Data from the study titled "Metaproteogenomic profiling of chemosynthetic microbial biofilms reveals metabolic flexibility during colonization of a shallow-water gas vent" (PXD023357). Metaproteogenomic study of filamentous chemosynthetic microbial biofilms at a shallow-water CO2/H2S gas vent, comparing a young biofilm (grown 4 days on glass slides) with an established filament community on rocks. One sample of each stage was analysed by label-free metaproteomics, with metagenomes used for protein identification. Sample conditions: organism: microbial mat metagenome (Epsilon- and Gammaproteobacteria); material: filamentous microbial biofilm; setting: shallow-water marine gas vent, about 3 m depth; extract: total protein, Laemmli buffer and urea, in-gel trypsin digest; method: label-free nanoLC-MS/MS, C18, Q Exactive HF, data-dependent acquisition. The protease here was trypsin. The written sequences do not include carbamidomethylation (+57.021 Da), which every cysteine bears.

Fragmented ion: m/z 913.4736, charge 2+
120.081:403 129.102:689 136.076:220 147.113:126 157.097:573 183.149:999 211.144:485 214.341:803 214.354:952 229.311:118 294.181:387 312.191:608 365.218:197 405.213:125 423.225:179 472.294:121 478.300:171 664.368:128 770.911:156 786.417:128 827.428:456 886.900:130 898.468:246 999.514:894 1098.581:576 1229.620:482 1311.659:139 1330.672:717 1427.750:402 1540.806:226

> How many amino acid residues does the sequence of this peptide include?
It has 17 residues.

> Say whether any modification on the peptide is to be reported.
No, nothing to report.

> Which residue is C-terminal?
Lysine, i.e. K.

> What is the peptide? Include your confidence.
GVEPITMVTAYDALFAK, 0.98

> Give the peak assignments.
[(147.113, "y1"), (365.218, "y3"), (478.300, "y4"), (664.368, "y6"), (898.468, "y8"), (1098.581, "y10"), (1229.620, "y11"), (1330.672, "y12"), (1540.806, "y14"), (770.911, "y14 2+"), (157.097, "b2"), (827.428, "b8"), (999.514, "b10"), (129.102, "a2"), (183.149, "internal PI-CO"), (211.144, "internal PI"), (294.181, "internal PIT-H2O"), (312.191, "internal PIT"), (120.081, "imm F"), (136.076, "imm Y")]

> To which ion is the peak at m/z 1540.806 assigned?
Peak at m/z 1540.806, assigned y14: the last 14 residues (PITMVTAYDALFAK), charge 1+.

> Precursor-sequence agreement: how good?
The theoretical m/z is 913.4739, which gives an error of -0.3 ppm.

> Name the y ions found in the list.
y1, y3, y4, y6, y8, y10, y11, y12 and y14.